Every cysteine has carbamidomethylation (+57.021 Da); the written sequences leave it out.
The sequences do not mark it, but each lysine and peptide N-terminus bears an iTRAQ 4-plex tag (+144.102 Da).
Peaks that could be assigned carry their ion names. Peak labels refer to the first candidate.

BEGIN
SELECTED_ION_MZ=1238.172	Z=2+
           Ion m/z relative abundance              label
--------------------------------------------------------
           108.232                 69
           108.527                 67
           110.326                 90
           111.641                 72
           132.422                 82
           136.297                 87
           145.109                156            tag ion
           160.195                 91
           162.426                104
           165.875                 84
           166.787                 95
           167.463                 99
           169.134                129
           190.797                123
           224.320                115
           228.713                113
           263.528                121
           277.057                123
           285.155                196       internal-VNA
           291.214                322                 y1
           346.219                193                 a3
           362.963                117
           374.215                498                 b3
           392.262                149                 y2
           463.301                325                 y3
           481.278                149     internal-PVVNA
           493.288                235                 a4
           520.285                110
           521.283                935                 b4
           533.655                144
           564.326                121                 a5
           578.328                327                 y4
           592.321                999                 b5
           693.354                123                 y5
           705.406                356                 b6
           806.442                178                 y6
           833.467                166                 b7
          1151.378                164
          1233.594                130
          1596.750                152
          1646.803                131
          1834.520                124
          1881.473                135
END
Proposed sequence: ASAFALQEQPVVNAVIDDATK
How sure: confident
Other contenders: nothing close
PTMs: only the fixed ones
Share of listed intensity explained: 65%
Source protein: Dihydrolipoyllysine-residue succinyltransferase component of 2-oxoglutarate dehydrogenase complex, mitochondrial (Dlst, Q9D2G2)
Location: 288-308
Precursor neutral mass: 2474.329 Da

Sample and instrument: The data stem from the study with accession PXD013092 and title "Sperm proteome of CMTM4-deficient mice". The sample was taken from Mus musculus. Sample conditions: material: sperm; itraq mix: Cmtm4 knockout and wild type. The digesting enzyme was trypsin. The measurements were made on Q Exactive.